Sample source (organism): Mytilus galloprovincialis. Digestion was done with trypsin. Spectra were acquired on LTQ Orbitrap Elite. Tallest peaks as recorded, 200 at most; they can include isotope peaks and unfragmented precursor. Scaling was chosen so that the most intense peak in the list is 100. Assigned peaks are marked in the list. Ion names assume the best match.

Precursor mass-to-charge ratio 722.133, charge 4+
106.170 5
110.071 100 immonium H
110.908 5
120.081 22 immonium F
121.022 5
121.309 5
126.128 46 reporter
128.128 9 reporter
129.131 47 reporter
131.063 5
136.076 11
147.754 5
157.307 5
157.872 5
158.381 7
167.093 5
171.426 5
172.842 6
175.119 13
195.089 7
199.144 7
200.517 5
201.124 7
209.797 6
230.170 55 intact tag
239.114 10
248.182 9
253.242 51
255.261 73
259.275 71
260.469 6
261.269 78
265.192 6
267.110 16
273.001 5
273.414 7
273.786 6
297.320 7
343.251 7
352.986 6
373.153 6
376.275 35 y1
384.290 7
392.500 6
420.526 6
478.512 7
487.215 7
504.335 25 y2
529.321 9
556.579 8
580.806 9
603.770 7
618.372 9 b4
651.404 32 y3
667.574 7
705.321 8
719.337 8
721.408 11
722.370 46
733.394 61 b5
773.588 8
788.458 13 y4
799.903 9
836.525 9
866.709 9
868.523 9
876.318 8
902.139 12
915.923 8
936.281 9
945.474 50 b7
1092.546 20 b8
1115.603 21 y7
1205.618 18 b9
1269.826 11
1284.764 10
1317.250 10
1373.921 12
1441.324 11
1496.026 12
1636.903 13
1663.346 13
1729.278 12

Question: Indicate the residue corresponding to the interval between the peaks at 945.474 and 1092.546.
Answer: Measured gap 147.072 versus residue mass 147.068: a match to phenylalanine (F).

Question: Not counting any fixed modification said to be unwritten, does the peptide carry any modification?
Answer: Yep: a TMT 6/10/11-plex tag on the N-terminus and a TMT 6/10/11-plex tag on K21.

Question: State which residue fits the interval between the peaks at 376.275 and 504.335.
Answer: Observed 128.060, residue mass 128.059, matched to glutamine (Q).

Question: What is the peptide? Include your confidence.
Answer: [TMT6plex]-STLSDPDFLHESIVPTEHFQK[TMT6plex]
Conf.: 0.99